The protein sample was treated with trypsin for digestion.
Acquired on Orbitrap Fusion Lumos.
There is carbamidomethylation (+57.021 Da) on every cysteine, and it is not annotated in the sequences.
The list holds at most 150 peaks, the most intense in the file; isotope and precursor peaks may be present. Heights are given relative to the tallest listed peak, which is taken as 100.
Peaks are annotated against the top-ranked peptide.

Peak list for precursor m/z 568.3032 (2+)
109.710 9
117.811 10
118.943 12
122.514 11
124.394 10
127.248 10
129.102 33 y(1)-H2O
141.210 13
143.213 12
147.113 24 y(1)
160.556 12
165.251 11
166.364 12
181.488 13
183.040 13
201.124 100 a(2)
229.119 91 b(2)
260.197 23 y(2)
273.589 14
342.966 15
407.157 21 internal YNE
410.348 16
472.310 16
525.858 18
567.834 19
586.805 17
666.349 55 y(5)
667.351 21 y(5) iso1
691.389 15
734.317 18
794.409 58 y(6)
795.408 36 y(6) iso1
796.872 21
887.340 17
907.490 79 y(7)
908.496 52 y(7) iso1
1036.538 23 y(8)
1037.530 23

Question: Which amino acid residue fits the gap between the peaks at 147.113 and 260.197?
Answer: Measured gap 113.084 versus residue mass 113.084: a match to leucine or isoleucine (L/I).

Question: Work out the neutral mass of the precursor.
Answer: Result 1134.592 Da; calc: (m/z − 1.00728) × 2.

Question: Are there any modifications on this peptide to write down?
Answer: No.

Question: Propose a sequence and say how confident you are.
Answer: VEIQYNEIK
ID confidence: very high, 99%

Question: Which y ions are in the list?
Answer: y1, y2, y5, y6, y7 and y8.

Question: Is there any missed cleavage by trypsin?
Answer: None.

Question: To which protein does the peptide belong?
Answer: Dynein heavy chain, putative (PBANKA_0507300, A0A509AIQ6), residues 1322 to 1330.